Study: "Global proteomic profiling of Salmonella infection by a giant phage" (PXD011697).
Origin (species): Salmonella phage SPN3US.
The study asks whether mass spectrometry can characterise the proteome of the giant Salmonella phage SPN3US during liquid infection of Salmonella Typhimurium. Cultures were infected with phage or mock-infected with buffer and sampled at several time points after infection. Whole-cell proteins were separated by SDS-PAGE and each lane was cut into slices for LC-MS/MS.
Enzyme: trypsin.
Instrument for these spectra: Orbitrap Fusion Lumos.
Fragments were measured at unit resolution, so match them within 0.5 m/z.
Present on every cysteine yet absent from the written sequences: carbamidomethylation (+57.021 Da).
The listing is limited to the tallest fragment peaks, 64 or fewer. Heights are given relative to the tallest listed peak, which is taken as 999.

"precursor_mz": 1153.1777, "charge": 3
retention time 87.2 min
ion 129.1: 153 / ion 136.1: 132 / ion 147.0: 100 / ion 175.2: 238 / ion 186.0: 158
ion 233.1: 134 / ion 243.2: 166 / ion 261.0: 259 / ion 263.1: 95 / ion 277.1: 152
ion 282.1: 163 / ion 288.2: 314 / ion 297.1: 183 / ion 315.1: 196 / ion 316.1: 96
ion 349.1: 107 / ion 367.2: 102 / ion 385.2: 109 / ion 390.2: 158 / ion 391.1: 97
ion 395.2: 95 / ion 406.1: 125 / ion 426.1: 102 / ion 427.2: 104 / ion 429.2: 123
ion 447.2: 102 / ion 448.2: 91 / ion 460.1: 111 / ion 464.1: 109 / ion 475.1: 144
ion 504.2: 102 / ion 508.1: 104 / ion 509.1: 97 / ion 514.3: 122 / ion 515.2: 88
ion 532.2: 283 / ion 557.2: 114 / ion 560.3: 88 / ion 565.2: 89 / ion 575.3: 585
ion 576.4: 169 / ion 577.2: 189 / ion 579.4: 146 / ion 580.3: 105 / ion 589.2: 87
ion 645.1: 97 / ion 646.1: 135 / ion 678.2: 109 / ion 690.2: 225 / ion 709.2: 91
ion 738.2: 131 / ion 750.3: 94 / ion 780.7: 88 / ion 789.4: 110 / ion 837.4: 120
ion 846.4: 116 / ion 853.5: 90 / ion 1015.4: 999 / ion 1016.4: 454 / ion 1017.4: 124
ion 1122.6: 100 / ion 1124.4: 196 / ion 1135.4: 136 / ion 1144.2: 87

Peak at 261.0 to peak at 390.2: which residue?
The spacing comes out at 129.2. That corresponds to glutamate (E), residue mass 129.0.

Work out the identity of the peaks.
[(175.2, "y1 +R"), (288.2, "y2 +I"), (504.2, "y4 +SE"), (690.2, "y6 +DA"), (789.4, "y7 +V"), (1015.4, "y9 +PE"), (261.0, "b2 +ME"), (390.2, "b3 +E"), (447.2, "b4 +G"), (738.2, "b6 +QY"), (837.4, "b7 +V"), (233.1, "a2"), (557.2, "y5-H2O or b5-H2O"), (575.3, "y5 or b5"), (136.1, "Y immonium"), (1016.4, "y9 isotope")]

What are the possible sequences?
MEEGQYVVVDNDENEFM[Oxidation]LFHPEVDASEIR
Chance of being right: 99%

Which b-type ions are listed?
b2, b3, b4, b6 and b7.

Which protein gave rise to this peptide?
Uncharacterized protein (SPN3US_0110, G5DEK3), residues 34 to 62.